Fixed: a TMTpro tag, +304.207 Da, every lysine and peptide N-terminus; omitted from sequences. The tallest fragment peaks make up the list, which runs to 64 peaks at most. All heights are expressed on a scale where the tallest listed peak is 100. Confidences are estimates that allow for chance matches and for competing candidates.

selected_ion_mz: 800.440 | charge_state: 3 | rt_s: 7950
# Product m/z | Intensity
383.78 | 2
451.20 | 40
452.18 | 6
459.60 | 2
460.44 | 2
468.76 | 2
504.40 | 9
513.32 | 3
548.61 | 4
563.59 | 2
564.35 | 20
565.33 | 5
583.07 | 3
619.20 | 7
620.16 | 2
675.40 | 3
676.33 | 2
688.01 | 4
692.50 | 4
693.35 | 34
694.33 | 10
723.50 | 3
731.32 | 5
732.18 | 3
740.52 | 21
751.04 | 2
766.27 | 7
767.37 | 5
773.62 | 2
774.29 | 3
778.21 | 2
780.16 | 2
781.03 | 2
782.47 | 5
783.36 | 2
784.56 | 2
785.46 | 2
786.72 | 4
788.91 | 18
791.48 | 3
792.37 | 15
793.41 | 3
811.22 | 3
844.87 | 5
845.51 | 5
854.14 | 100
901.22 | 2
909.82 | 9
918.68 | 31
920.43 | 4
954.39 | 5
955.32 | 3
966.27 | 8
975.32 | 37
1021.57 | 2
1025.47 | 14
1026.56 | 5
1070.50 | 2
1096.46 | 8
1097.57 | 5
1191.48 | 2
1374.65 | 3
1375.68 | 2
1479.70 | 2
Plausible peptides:
#1 SQVFSTAAD(-h2o)GQTQVEIK - fair
#2 SQVFSTAADGQT(-h2o)QVEIK - speculative
Positional isomers that this scan does not fully resolve.
From protein: Stress-70 protein, mitochondrial (Hspa9, P38647)
Position in protein: 469-485
Measured neutral mass: 2398.298 Da
Peak assignments (first sequence):
y1	451.20
y1 iso1	452.18
b8^2	548.61
y2	564.35
y2 iso1	565.33
b3	619.20
b3 iso1	620.16
y3-18	675.40
y10^2	688.01
y3	693.35
y3 iso1	694.33
y11^2	723.50
b12-18^2	731.32
b12^2	740.52
b4	766.27
y4	792.37
y4 iso1	793.41
b14-18^2	844.87
b14^2	854.14
b15-18^2 or b15-17^2	909.82
b15^2	918.68
y5	920.43
b6	954.39
b6 iso1	955.32
b16-18^2 or b16-17^2	966.27
b16^2	975.32
y6	1021.57
b7	1025.47
b7 iso1	1026.56
b8	1096.46
b8 iso1	1097.57
y10	1374.65
y10 iso1	1375.68
b12	1479.70

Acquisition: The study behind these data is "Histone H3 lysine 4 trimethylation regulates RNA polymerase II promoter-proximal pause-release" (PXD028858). Sample species: Mus musculus. Conditions of this sample: strain: E14 embryonic stem cells, DPY30-mAID; material: cells; extract: immunoprecipitate; mixed conditions: vehicle (DMSO) 0 h and auxin 8 h; anti-RNA polymerase II and IgG control pull-downs. Proteolysis was carried out with trypsin. Fragmentation: CID; instrument: Orbitrap Fusion Lumos. Fragment m/z values are accurate only to about 0.5.